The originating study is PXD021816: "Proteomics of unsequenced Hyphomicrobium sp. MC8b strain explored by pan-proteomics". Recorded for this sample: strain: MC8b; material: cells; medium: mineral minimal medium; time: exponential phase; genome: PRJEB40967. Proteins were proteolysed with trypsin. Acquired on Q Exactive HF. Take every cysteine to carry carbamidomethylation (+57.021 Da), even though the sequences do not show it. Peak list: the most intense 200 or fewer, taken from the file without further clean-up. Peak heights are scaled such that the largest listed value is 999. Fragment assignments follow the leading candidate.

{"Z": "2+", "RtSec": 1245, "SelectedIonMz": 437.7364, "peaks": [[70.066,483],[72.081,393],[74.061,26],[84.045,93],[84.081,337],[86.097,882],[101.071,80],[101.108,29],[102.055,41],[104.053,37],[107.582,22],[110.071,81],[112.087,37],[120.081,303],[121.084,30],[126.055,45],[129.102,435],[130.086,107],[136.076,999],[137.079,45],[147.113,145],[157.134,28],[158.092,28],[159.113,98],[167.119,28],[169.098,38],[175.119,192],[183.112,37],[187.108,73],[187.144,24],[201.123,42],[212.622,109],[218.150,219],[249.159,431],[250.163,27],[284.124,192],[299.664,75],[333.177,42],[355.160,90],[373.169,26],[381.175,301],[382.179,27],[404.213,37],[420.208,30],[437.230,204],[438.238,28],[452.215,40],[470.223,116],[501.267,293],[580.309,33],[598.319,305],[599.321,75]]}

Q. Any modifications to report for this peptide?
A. No, none to report.

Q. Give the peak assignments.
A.
  70.07 immonium P
  84.08 immonium K-NH3
  86.10 immonium L/I
  101.11 immonium K
  129.10 y1-H2O
  130.09 y1-NH3
  136.08 immonium Y
  137.08 immonium Y 13C
  147.11 y1
  169.10 int PA
  201.12 y2-NH3
  218.15 y2
  249.16 a2
  250.16 a2 13C
  284.12 int PAD
  299.66 y6++
  333.18 y3
  355.16 int PADA
  381.18 int PPAD
  382.18 int PPAD 13C
  404.21 y4
  452.22 int PPADA
  501.27 y5
  580.31 y6-H2O
  598.32 y6
  599.32 y6 13C

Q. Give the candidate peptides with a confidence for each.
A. LYPPADAK
Assignment confidence: 99%

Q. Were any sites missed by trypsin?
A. No site was missed.

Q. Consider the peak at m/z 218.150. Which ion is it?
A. m/z 218.150 = y2; the last 2 residues (AK), charge 1+.

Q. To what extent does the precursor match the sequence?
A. Calculated m/z 437.7371 implies an error of -1.6 ppm.